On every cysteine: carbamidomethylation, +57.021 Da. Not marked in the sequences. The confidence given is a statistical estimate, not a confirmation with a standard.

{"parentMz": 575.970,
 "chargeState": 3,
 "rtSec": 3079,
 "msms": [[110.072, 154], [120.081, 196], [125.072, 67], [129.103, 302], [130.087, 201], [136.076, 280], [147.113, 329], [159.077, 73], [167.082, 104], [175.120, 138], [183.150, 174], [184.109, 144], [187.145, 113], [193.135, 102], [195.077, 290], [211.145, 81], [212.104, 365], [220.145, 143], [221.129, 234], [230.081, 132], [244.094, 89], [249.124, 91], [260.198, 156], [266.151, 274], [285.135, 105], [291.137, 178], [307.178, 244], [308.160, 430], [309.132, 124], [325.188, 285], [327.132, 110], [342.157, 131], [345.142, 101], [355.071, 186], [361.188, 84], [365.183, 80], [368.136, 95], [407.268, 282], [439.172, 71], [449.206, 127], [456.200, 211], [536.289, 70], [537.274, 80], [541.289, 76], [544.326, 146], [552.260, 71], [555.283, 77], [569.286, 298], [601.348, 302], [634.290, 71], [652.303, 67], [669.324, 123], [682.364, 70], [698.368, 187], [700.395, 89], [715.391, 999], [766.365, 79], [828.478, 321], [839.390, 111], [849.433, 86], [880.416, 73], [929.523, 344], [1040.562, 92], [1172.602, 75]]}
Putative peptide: NPLGTAN(deam)QTINGHFLK
Reliability: 80%
Alternative assignments: NPLGTANQ(deam)TINGHFLK - 20%
Localization is not certain.
Annotation for the leading candidate:
- 147.113: y1
- 260.198: y2
- 407.268: y3
- 544.326: y4
- 601.348: y5
- 715.391: y6
- 828.478: y7
- 929.523: y8
- 1172.602: y10
- 212.104: b2
- 325.188: b3
- 669.324: b7
- 129.103: y1-18
- 130.087: y1-17
- 698.368: y6-17
- 1040.562: y9-17
- 195.077: b2-17
- 307.178: b3-18
- 308.160: b3-17
- 365.183: b4-17
- 536.289: b6-18
- 537.274: b6-17
- 880.416: b9-18
- 184.109: a2
- 159.077: internal-GT
- 183.150: internal-PL-28
- 211.145: internal-PL
- 244.094: internal-N(deam)Q
- 285.135: internal-HF
- 309.132: internal-NGH
- 327.132: internal-N(deam)QT-18
- 342.157: internal-GHF
- 345.142: internal-N(deam)QT
- 456.200: internal-NGHF
- 555.283: internal-PLGTAN(deam)
- 110.072: imm. H
- 120.081: imm. F

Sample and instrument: This sample is of Homo sapiens origin. Proteins were subjected to digestion with trypsin. MS/MS fragmentation: HCD.